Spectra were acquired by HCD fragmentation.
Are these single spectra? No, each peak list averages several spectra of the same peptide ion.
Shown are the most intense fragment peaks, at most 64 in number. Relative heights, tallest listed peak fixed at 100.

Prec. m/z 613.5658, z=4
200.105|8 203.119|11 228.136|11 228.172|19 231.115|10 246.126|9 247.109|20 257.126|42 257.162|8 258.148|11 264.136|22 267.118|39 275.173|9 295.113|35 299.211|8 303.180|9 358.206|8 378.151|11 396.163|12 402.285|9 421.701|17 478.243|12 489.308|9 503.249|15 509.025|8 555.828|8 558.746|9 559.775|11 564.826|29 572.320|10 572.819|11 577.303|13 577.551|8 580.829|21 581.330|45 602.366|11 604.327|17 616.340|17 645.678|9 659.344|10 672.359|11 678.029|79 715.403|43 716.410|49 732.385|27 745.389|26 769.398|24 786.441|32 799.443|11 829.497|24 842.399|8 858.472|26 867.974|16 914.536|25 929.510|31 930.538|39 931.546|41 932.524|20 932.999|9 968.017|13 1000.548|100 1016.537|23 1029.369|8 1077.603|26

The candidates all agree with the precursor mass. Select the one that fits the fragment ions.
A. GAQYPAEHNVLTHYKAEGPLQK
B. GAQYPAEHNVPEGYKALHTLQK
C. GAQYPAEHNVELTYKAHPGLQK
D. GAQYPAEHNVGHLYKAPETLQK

Best fit: D

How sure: firm
Fragment assignments: 257.13 -> b3, 257.16 -> y2-H2O, 258.15 -> y2-NH3, 275.17 -> y2, 358.21 -> y6^2+, 489.31 -> y4, 645.68 -> y17^3+, 678.03 -> y18^3+, 715.40 -> y6, 732.39 -> y19^3+, 786.44 -> y7, 799.44 -> y14^2+, 867.97 -> y15^2+, 914.54 -> y8, 968.02 -> y17^2+, 1016.54 -> y18^2+, 1077.60 -> y9